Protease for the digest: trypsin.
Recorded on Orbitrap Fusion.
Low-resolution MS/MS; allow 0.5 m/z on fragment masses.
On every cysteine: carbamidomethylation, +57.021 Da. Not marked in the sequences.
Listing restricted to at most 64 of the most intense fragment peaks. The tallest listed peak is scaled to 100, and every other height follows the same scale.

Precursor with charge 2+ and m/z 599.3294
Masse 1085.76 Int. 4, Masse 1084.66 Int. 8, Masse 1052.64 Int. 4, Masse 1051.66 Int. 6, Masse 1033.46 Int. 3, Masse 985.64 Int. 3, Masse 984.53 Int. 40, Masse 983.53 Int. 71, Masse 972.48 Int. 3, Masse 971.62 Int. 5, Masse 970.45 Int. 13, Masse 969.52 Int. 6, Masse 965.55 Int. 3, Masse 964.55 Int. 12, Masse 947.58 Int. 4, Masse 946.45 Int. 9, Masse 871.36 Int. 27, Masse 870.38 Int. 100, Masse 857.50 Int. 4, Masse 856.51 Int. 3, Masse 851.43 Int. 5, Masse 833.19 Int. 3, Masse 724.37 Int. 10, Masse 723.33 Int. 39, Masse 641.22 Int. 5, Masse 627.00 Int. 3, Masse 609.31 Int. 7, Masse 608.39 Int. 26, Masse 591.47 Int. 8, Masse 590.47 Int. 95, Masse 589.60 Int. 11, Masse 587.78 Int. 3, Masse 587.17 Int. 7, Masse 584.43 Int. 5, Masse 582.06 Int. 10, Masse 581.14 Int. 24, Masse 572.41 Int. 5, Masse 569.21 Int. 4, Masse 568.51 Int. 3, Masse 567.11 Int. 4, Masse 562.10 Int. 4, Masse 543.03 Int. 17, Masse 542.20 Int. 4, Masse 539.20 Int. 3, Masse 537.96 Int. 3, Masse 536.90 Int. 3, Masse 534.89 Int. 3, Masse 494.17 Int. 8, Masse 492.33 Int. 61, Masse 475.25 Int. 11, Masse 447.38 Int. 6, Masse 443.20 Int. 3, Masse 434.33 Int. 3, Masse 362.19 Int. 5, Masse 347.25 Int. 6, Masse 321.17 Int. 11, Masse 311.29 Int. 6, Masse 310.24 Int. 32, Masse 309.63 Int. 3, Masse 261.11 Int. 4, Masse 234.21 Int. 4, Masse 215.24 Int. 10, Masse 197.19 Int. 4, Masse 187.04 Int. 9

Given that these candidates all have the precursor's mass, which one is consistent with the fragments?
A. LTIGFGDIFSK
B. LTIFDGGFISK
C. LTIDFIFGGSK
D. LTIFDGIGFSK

LTIFDGGFISK, option B. Matched ions (b and y): 12 for A, 17 for B, 12 for C and 14 for D.

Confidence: 99%
Ion assignments: a2 187.04, b2-H2O 197.19, b2 215.24, y2 234.21, b3-H2O 310.24, y3 347.25, y7 2+ 362.19, a4 447.38, b4 475.25, y9 2+ 492.33, y4 494.17, y10 2+ 543.03, b5-H2O 572.41, precursor-H2O 2+ 590.47, y6 608.39, y6 iso1 609.31, y7 723.33, y7 iso1 724.37, b8 851.43, y8 870.38, y8 iso1 871.36, b9-H2O 946.45, b9-H2O iso1 947.58, b9 964.55, y9 983.53, y9 iso1 984.53, b10-H2O 1033.46, b10 1051.66, b10 iso1 1052.64, y10 1084.66, y10 iso1 1085.76